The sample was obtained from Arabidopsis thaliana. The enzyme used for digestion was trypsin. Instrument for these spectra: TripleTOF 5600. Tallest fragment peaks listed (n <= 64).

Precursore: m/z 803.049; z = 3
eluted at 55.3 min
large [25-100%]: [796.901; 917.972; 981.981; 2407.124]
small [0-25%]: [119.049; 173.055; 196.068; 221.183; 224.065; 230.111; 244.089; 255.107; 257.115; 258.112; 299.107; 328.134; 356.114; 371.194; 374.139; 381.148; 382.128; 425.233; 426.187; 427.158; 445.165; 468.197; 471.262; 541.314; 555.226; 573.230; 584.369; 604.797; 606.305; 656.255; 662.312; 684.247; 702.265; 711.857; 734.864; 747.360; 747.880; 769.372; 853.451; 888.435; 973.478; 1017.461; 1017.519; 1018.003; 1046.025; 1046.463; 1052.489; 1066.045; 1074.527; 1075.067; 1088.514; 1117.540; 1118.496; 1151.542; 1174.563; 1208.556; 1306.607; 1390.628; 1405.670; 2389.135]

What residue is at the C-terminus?
R, arginine.

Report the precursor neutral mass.
2406.125 Da, where the mass equals 3 times (m/z − 1.00728).

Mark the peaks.
mz,ion
606.305,y5
769.372,y6
1052.489,y9
604.797,y10(2+)
662.312,y11(2+)
711.857,y12(2+)
747.360,y13(2+)
796.901,y14(2+)
853.451,y15(2+)
917.972,y16(2+)
981.981,y17(2+)
1017.519,y18(2+)
1046.025,y19(2+)
1074.527,y20(2+)
173.055,b2
445.165,b6
573.230,b7
702.265,b8
1306.607,y11-17
1405.670,y12-17
973.478,y17-17(2+)
356.114,b5-18
427.158,b6-18
555.226,b7-18
684.247,b8-18
258.112,int(QE)
371.194,int(QEI)

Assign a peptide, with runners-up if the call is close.
DGSGGAQEIVAVDRPGEYSALC(+57.02)R (99%)

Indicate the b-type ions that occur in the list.
b2, b6, b7 and b8.

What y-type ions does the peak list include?
y5, y6, y9, y10, y11, y12, y13, y14, y15, y16, y17, y18, y19 and y20.